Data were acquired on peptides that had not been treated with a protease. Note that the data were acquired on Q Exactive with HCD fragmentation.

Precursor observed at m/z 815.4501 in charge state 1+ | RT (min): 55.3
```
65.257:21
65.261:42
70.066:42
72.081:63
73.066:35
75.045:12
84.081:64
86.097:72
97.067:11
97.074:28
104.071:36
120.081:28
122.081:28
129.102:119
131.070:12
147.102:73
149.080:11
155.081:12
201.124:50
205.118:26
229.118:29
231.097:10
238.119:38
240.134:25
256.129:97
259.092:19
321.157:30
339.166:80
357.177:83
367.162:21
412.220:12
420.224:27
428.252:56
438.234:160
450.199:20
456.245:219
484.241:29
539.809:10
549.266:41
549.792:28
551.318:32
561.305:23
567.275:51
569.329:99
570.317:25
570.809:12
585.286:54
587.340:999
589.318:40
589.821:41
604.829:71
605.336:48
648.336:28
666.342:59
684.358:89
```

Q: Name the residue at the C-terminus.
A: L/I, leucine or isoleucine.

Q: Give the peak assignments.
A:
m/z 587.340: y5
m/z 229.118: b2 +LD
m/z 357.177: b3 +Q
m/z 456.245: b4 +V
m/z 585.286: b5 +E
m/z 684.358: b6 +V
m/z 569.329: y5-H2O
m/z 570.317: y5-NH3
m/z 438.234: b4-H2O
m/z 567.275: b5-H2O
m/z 666.342: b6-H2O
m/z 201.124: a2
m/z 428.252: a4
m/z 72.081: immonium V
m/z 86.097: immonium L/I

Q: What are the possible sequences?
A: LDQVEVL (prob. 0.85); else other (prob. 0.15)

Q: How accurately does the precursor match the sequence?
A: The calculated m/z comes out at 815.4509, for an error of -1.0 ppm.

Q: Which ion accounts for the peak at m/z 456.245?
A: The signal at m/z 456.245 corresponds to b4, namely the first 4 residues (LDQV), charge 1+.

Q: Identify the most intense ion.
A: The signal at m/z 587.340 corresponds to y5, namely the last 5 residues (QVEVL), charge 1+.

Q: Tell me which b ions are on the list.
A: b2, b3, b4, b5 and b6.